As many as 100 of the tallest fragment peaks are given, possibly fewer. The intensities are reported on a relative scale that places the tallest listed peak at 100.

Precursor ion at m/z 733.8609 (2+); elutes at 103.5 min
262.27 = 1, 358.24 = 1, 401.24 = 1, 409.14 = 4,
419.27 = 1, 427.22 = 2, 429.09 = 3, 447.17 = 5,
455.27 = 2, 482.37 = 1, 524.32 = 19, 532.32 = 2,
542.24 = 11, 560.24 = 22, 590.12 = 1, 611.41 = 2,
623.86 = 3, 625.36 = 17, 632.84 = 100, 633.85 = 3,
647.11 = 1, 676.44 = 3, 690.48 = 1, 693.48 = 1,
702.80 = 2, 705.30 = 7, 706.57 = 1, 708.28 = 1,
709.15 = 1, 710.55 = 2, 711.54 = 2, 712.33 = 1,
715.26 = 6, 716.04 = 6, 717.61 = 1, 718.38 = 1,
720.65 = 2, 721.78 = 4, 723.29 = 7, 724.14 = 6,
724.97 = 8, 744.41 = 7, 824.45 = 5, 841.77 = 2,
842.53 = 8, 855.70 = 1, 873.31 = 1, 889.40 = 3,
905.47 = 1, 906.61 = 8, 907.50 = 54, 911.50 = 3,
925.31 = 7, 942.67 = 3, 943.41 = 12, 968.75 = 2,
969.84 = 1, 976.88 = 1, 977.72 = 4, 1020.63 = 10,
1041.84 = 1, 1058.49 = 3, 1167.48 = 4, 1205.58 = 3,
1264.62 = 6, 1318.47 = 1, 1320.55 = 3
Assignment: DSPFIYLTDFDK[+6.0201]
ID confidence: confident
Modified residues: a heavy SILAC label on K12 | Formula: C63[13C]6H97N13O22 | Monoisotopic mass: 1465.7072 Da | Matched intensity: 61% | Backbone bonds with an ion: 6 of 11 | Precursor neutral mass: 1465.707 Da | Stretches of unproven order: L7-K12
Fragment annotation: 744.41 y(6), 907.50 y(7), 1020.63 y(8), 1167.48 y(9), 1264.62 y(10), 632.84 y(10)(2+), 676.44 y(11)(2+), 447.17 b(4), 560.24 b(5), 723.29 b(6), 889.40 y(7)-H2O, 623.86 y(10)-H2O(2+), 429.09 b(4)-H2O, 542.24 b(5)-H2O, 705.30 b(6)-H2O, 532.32 a(5), 724.97 prec-H2O(2+)

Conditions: Sample: Saccharomyces cerevisiae. Experimental condition: material: daughter cells; treatment: alpha-factor synchronization; time: one cell cycle after G1 release; fraction: fraction 1. The protein sample was treated with trypsin for digestion. Instrument for these spectra: LTQ Orbitrap. Low-resolution MS/MS; allow 0.5 m/z on fragment masses.